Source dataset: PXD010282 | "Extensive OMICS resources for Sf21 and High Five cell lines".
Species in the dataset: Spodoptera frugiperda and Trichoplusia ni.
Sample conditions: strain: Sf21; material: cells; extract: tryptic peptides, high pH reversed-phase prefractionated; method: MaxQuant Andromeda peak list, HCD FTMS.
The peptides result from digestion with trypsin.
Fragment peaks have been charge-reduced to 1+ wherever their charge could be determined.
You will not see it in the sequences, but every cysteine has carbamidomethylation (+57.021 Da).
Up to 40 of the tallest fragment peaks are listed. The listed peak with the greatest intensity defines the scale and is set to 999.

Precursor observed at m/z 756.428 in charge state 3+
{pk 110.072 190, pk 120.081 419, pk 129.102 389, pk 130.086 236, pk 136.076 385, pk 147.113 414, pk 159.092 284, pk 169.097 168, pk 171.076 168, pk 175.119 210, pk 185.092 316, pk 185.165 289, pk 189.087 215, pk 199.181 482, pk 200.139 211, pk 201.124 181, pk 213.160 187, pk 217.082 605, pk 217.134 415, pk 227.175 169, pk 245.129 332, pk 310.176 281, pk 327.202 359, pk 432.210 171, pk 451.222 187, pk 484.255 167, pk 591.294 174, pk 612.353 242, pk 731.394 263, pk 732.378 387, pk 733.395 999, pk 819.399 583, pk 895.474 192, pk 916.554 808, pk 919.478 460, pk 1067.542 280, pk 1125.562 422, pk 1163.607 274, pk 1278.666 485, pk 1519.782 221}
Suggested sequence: LLPPW[Trp->Kynurenin]VKPADTEPSPLLVYK
P(correct): 0.35
Runners-up: none
Fragment matches: {"y1-H2O": 129.102, "y1-NH3": 130.086, "imm(Y)": 136.076, "y1": 147.113, "imm(W)": 159.092, "a2": 199.181, "b2": 227.175, "y2": 310.176, "int. PPW[Trp->Kynurenin]V": 484.255, "int. PPW[Trp->Kynurenin]VK": 612.353, "y8": 916.554}